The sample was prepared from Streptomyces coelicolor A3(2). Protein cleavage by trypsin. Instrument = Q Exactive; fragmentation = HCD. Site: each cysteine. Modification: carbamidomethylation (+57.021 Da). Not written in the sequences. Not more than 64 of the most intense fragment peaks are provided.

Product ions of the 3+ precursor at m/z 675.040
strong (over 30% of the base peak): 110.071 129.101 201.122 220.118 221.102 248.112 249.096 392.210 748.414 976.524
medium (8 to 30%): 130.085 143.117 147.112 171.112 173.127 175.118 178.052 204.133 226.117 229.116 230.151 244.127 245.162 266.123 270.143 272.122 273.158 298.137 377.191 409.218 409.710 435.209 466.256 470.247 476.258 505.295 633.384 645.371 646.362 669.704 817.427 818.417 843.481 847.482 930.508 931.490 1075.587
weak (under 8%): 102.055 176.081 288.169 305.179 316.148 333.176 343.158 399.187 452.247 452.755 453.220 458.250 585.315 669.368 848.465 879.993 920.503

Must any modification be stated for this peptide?
Nope.

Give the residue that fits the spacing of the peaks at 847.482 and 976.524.
The residue mass of glutamate (E) is 129.043, which matches the gap of 129.042.

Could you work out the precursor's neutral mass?
Mass (neutral) 2022.098 Da, computed as (m/z − 1.00728) × 3.

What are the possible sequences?
1. QHKVAVGDIVEVDKISTGK, confident, 99%

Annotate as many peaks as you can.
102.055 = imm E, 110.071 = imm H, 129.101 = y1-H2O, 130.085 = y1-NH3, 143.117 = int VA-CO, 147.112 = y1, 171.112 = int VA, 173.127 = int IS-CO, 201.122 = int IS, 204.133 = y2, 229.116 = int DI, 244.127 = int DK, 248.112 = b2-H2O, 249.096 = b2-NH3, 266.123 = b2, 272.122 = int VGD, 305.179 = y3, 343.158 = int AVGD, 377.191 = b3-NH3, 392.210 = y4, 409.218 = b8-H2O²⁺, 409.710 = b8-NH3²⁺, 466.256 = b9-NH3²⁺, 476.258 = b4-NH3, 505.295 = y5, 633.384 = y6, 645.371 = b6-H2O, 646.362 = b6-NH3, 669.368 = parent-NH3³⁺, 748.414 = y7, 817.427 = b8-H2O, 818.417 = b8-NH3, 847.482 = y8, 930.508 = b9-H2O, 931.490 = b9-NH3, 976.524 = y9, 1075.587 = y10